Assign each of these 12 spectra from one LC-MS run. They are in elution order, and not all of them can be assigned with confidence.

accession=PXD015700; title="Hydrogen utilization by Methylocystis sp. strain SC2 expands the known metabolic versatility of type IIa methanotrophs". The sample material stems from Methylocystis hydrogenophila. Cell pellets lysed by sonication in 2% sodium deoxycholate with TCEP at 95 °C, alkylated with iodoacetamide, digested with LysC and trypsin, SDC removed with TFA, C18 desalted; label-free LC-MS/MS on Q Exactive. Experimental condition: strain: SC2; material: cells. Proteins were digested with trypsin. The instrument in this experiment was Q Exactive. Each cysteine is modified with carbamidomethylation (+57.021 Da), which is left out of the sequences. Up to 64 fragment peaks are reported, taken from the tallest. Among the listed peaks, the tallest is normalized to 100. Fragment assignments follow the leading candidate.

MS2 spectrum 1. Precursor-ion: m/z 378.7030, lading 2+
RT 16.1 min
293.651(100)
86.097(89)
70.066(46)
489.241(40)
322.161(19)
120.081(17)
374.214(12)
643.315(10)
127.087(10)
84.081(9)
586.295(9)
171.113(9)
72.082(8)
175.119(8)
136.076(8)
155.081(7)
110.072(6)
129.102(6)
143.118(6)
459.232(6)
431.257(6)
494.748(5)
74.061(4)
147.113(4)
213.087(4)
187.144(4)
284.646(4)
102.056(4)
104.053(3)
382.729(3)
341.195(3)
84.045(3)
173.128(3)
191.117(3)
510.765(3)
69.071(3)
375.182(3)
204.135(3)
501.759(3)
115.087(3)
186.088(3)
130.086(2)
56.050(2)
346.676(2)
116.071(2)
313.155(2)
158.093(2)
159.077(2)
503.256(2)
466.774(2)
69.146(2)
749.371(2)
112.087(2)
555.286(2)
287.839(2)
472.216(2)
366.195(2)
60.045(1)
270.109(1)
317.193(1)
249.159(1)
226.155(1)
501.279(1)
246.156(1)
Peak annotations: 175.119 [y_1 +R], 246.156 [y_2 +A], 374.214 [y_3 +Q], 489.241 [y_4 +D], 586.295 [y_5 +P], 293.651 [y_5^2], 643.315 [y_6 +G], 322.161 [y_6^2], 171.113 [b_2 +LG], 158.093 [y_1-NH3], 472.216 [y_4-NH3], 284.646 [y_5-H2O^2], 313.155 [y_6-H2O^2], 143.118 [a_2], 127.087 [GP-CO internal], 155.081 [GP internal], 213.087 [PD internal], 270.109 [GPD internal], 70.066 [P immonium], 84.045 [Q-NH3 immonium], 86.097 [L/I immonium], 112.087 [R-NH3 immonium]
Leading candidate: LGPDQAR [0.25]

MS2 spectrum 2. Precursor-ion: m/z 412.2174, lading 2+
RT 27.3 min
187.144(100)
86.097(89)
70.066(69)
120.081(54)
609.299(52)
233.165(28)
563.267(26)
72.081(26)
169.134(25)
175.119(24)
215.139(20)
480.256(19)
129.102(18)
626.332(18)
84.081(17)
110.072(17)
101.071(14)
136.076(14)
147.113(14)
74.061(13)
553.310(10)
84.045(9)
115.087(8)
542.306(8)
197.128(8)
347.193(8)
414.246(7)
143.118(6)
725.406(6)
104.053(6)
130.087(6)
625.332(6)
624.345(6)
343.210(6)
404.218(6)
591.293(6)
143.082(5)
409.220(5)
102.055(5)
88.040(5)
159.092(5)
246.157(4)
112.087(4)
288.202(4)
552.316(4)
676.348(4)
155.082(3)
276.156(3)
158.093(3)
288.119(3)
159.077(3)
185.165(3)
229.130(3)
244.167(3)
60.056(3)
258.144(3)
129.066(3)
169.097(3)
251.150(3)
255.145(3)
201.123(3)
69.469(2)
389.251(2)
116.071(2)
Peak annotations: 175.119 [y_1 +R], 246.157 [y_2 +A], 409.220 [y_3 +Y], 480.256 [y_4 +A], 609.299 [y_5 +E], 215.139 [b_2 +TL], 158.093 [y_1-NH3], 229.130 [y_2-NH3], 591.293 [y_5-H2O], 197.128 [b_2-H2O], 74.061 [a_1], 187.144 [a_2], 84.045 [E-H2O immonium], 86.097 [L/I immonium], 102.055 [E immonium], 112.087 [R-NH3 immonium], 136.076 [Y immonium]
Leading candidate: TLEAYAR [0.90]

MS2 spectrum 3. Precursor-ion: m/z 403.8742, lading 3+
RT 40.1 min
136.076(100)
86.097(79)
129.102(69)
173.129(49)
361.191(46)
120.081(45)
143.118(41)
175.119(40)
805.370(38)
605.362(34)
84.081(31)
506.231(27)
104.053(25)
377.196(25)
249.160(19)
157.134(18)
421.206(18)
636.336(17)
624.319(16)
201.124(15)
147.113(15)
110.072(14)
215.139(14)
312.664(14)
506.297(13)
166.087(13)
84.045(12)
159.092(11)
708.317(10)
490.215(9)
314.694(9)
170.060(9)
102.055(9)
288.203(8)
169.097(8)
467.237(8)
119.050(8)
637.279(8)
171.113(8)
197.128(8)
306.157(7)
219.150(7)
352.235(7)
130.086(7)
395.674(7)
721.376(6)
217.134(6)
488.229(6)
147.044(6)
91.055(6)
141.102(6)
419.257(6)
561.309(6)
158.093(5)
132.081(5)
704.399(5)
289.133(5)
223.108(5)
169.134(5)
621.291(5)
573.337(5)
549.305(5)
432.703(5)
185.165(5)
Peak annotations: 175.119 [y_1 +R], 306.157 [y_2 +M], 377.196 [y_3 +A], 637.279 [y_5 +ME], 708.317 [y_6 +A], 805.370 [y_7 +P], 467.237 [y_8^2 +K], 573.337 [b_5], 158.093 [y_1-NH3], 289.133 [y_2-NH3], 488.229 [y_4-H2O], 249.160 [a_2], 84.045 [E-H2O immonium], 84.081 [K-NH3 immonium], 86.097 [L/I immonium], 102.055 [E immonium], 104.053 [M immonium], 136.076 [Y immonium]
Leading candidate: YLKPAMEAMR [0.99]

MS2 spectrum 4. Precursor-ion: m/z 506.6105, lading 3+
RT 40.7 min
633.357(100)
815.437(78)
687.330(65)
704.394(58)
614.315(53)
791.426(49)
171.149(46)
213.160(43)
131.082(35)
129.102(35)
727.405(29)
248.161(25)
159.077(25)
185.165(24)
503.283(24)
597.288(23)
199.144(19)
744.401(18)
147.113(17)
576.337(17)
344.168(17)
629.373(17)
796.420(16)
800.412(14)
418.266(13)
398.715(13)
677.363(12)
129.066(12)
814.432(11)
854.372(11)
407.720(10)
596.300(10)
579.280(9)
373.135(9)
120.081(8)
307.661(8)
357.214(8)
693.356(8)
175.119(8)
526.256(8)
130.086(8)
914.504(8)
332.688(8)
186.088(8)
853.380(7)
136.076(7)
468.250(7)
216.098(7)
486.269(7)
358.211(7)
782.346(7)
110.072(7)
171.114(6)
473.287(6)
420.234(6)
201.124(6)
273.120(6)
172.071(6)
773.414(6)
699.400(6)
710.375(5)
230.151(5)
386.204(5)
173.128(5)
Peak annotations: -
Leading candidate: unidentified

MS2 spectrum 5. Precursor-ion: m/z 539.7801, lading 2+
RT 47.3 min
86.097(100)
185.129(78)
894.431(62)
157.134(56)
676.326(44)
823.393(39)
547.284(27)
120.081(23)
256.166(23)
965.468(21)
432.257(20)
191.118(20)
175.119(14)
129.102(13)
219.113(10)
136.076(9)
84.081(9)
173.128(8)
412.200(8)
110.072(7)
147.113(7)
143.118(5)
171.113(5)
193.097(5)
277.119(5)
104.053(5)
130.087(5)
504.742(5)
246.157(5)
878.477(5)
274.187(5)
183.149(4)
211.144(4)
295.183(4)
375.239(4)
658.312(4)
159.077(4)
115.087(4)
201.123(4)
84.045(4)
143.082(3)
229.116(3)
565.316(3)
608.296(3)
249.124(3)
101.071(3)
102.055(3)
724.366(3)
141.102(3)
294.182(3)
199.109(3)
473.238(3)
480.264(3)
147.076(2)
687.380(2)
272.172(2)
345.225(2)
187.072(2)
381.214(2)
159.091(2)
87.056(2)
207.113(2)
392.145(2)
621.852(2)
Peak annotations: 175.119 [y_1 +R], 432.257 [y_4 +AVS], 547.284 [y_5 +D], 676.326 [y_6 +E], 823.393 [y_7 +F], 412.200 [y_7^2], 894.431 [y_8 +A], 965.468 [y_9 +A], 185.129 [b_2 +LA], 256.166 [b_3 +A], 658.312 [y_6-H2O], 157.134 [a_2], 115.087 [AA-CO internal], 143.082 [AA internal], 143.118 [AV-CO internal], 159.077 [DA-CO internal], 171.113 [AV internal], 187.072 [DA internal], 191.118 [AF-CO internal], 219.113 [AF internal], 249.124 [FE-CO internal], 277.119 [FE internal], 392.145 [FED internal], 84.045 [E-H2O immonium], 86.097 [L/I immonium], 102.055 [E immonium], 120.081 [F immonium]
Leading candidate: LAAFEDAVSR [0.98]

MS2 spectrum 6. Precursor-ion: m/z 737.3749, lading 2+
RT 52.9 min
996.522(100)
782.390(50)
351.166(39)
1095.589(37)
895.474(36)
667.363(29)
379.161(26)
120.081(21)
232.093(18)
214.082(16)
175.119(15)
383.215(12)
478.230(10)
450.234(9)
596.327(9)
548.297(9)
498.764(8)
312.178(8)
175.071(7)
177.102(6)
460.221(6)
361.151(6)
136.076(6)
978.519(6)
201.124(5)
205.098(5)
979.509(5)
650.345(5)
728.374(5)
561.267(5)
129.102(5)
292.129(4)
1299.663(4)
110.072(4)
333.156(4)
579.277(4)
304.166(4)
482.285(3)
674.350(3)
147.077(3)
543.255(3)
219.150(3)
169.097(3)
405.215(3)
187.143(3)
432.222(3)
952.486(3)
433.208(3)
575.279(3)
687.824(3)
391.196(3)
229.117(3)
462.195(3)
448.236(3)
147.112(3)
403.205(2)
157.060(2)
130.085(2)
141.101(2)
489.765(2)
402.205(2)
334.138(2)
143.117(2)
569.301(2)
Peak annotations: -
Leading candidate: unknown

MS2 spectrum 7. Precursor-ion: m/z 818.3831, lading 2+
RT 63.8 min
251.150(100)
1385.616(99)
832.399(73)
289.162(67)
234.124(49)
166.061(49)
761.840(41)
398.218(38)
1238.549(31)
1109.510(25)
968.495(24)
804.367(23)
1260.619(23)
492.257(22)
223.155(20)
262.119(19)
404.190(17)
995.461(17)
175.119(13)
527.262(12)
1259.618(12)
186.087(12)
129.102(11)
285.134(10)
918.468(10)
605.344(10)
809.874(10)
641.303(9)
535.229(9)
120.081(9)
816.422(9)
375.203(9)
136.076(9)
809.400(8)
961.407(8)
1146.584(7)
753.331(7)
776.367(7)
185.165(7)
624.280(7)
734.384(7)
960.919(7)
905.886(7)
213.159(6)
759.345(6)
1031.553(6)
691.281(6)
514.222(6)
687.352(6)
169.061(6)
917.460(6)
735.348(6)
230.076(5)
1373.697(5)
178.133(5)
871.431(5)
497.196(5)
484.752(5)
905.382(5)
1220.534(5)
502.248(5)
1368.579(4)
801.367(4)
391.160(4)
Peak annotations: -
Leading candidate: no reliable match

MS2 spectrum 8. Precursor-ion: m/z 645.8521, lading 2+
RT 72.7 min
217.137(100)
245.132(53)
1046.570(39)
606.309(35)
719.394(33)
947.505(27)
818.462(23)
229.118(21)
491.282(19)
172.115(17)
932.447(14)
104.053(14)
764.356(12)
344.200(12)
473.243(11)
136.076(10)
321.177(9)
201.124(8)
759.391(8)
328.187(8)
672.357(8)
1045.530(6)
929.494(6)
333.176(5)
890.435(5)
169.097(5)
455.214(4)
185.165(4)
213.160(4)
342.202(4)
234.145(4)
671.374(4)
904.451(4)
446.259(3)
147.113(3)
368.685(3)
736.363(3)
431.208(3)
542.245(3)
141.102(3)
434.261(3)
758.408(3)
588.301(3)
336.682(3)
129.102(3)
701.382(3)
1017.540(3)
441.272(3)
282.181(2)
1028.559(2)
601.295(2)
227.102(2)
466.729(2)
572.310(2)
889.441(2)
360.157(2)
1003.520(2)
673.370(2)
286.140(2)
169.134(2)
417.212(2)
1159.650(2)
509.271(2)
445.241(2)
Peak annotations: -
Leading candidate: none found

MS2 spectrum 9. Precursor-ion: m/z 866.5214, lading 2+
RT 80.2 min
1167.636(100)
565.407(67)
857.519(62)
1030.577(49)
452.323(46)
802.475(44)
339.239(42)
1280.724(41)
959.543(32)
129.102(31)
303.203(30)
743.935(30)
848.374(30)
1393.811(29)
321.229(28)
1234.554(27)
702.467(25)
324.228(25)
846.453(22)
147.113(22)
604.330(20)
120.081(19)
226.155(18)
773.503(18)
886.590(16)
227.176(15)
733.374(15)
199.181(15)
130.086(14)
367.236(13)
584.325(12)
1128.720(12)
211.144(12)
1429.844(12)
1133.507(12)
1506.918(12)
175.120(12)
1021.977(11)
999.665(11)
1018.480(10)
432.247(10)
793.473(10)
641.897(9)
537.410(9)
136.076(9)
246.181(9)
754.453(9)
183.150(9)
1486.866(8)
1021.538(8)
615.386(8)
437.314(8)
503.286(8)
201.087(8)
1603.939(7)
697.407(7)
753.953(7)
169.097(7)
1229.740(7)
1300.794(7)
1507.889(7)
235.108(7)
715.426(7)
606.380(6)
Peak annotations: -
Leading candidate: unknown

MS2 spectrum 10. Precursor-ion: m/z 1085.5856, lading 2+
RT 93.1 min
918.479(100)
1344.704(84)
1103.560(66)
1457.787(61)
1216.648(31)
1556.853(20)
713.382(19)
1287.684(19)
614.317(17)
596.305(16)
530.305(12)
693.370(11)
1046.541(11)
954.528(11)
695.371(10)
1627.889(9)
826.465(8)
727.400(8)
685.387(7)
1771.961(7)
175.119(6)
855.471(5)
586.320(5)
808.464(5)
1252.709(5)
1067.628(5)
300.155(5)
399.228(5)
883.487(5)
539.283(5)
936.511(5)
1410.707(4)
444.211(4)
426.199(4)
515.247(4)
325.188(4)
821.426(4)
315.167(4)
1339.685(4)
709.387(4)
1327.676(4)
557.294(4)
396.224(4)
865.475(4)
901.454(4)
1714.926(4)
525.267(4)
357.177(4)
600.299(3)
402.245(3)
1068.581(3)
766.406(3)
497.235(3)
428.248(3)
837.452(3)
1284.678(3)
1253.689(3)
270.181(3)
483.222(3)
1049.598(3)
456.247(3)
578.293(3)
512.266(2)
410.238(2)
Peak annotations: -
Leading candidate: none found

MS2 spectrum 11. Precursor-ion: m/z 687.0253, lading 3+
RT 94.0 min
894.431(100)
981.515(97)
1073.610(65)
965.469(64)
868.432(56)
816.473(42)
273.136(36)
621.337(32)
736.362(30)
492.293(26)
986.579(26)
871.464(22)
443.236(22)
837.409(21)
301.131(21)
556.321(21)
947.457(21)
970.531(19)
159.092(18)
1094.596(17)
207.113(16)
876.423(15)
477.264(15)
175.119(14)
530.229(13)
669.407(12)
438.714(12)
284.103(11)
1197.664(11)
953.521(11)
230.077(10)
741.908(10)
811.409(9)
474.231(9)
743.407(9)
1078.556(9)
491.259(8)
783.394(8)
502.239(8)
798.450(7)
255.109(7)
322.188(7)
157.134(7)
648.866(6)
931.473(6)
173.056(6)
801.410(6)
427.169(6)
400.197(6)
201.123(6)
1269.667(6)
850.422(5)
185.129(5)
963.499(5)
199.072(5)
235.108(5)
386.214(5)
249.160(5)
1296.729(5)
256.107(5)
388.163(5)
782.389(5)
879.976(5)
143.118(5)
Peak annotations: 743.407 [y_6], 871.464 [y_8 +GA], 970.531 [y_9 +V], 1197.664 [y_11 +NI], 798.450 [y_14^2 +VWI], 879.976 [y_15^2 +Y], 173.056 [b_2 +GD], 230.077 [b_3 +G], 159.092 [W immonium]
Leading candidate: GDGAYVWINIVGAPIRDDK [0.85]
Further peaks fit a co-eluting peptide: NWSGIFIIGPNR, charge 2, m/z 687.37; its peaks: 175.119 [y_1], 301.131 [b_2], 386.214 [y_3], 388.163 [b_3], 443.236 [y_4], 556.321 [y_5], 669.407 [y_6], 816.473 [y_7], 986.579 [y_9], 1073.610 [y_10]

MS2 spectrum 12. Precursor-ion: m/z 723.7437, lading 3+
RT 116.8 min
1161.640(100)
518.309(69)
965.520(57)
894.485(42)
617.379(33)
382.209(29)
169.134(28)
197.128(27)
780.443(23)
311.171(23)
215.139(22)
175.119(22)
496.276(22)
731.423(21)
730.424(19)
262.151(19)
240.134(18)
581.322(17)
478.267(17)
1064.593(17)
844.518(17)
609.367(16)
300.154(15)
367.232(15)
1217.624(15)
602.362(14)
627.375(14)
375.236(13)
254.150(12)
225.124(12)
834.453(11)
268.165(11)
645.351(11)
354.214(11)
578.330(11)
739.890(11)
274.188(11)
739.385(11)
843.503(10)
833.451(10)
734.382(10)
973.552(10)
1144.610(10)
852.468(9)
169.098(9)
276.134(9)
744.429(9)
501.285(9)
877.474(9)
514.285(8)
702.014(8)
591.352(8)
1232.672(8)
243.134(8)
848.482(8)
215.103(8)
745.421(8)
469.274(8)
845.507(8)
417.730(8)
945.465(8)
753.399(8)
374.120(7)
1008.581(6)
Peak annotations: -
Leading candidate: no peptide assigned